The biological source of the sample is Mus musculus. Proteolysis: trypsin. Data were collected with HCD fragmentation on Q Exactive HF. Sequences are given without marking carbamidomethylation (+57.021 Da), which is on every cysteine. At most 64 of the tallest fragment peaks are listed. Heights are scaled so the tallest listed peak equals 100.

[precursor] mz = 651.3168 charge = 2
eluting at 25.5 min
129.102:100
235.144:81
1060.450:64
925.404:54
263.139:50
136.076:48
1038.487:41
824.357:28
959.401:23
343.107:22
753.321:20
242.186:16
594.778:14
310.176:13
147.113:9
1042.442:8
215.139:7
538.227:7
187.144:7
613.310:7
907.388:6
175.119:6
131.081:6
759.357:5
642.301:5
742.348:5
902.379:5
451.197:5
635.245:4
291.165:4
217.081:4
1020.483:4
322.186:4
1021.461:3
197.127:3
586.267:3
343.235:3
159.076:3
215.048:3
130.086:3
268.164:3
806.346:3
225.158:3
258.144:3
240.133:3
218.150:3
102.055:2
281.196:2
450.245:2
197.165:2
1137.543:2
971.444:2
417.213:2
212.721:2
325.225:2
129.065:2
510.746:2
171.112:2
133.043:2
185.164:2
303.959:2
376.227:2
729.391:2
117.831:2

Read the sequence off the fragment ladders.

The precursor ion (m/z 651.3168, charge 2+) has a neutral mass of 1300.619 Da.

Stepping through the y ions from the C-terminus, beginning from water plus a proton (19.018):
y1 175.119: +156.101 = R
y2 322.186: +147.067 = F
y3 450.245: +128.059 = Q
y4 613.310: +163.065 = Y
y5 742.348: +129.038 = E
y6 902.379: +160.031 = C(+57.02)
y7 959.401: +57.022 = G
y8 1060.450: +101.049 = T
Step from the final y ion to the whole peptide (MH+): 241.18 = a gap consistent with K + L/I

With a proton (1.007) as the starting point, the b ladder from the N-terminus reads:
b2 242.186: +241.179 = a gap consistent with K + L/I
b3 343.235: +101.049 = T

Partial sequence: <241.179>TGCEYQFR.

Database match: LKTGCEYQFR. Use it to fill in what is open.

Gap 241.179 -> LK (241.179)
Peptide mass: 1300.623 Da (calculated).

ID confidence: near certain, 99%
Peaks accounted for: 175.12 y1 +R | 322.19 y2 +F | 450.25 y3 +Q | 613.31 y4 +Y | 742.35 y5 +E | 902.38 y6 +C | 959.40 y7 +G | 1060.45 y8 +T | 594.78 y9 2+ +K | 242.19 b2 +LK | 343.24 b3 +T | 1042.44 y8-H2O | 586.27 y9-NH3 2+ | 225.16 b2-NH3 | 325.23 b3-H2O | 102.06 immonium E | 133.04 immonium C(cam) | 136.08 immonium Y
Another precursor seems to contribute: YVITATNSCGSK (2+, m/z 650.81): 147.11 y1 | 263.14 b2 | 291.17 y3 | 451.20 y4 | 538.23 y5 | 753.32 y7 | 824.36 y8 | 925.40 y9 | 1038.49 y10